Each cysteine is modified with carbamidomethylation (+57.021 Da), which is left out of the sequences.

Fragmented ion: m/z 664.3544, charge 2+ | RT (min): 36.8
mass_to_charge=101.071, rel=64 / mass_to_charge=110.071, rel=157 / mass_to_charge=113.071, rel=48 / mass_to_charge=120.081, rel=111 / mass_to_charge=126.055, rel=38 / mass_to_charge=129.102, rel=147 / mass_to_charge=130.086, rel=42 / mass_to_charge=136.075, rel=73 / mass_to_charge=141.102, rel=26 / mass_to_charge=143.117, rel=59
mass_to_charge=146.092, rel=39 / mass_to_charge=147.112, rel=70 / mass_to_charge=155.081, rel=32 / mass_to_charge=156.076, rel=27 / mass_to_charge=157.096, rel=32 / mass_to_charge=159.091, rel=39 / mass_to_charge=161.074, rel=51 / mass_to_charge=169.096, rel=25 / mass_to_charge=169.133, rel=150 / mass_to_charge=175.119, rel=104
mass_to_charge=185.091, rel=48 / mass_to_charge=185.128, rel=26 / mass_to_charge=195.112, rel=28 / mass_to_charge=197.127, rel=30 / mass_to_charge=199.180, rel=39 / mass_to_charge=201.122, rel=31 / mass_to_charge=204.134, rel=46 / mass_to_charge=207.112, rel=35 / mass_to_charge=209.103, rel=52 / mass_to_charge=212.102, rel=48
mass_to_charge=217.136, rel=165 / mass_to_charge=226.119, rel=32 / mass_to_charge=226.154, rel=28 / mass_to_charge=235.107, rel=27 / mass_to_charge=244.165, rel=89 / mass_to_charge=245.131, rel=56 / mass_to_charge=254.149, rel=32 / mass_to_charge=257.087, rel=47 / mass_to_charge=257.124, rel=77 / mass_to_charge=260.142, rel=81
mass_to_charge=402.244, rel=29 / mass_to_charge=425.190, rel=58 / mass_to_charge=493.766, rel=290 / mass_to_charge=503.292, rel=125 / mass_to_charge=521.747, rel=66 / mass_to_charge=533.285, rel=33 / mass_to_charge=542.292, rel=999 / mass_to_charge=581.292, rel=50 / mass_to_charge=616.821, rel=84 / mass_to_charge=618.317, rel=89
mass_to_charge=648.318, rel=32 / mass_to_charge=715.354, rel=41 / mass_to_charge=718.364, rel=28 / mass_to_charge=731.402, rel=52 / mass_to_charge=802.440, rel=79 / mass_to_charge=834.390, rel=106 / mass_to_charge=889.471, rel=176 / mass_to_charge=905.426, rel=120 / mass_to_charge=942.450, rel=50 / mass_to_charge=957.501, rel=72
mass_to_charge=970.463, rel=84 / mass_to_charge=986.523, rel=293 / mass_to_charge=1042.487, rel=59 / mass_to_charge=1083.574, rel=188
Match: IMPPSALDQLSR
Probability correct: 0.99
Other contenders: none close
PTMs: none; Theoretical neutral mass: 1326.6966 Da; Protein: Ubiquitin recognition factor in ER-associated degradation protein 1 (UFD1, Q92890); Residues: 47-58; Taxon: Homo sapiens; Measured neutral mass: 1326.694 Da; Stretches of unproven order: I1-M2, Q9-S11
Ion assignments:
542.29: y10^2
986.52: y9
493.77: y9^2
1083.57: y10
889.47: y8
217.14: a2
503.29: y4
175.12: y1
618.32: y5
802.44: y7
101.07: imm. Q
245.13: b2
731.40: y6
581.29: PPSALD internal
185.09: PS internal
533.29: y10-H2O^2
157.10: PS-CO internal
201.12: LS internal
195.11: PP internal
185.13: AL internal

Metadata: The material is from Homo sapiens. Sample details: run type: fraction series; strain: HCCLM3; material: cells; health: hepatocellular carcinoma; method: Q Exactive, data-dependent LC-MS/MS. The fragmentation method was HCD.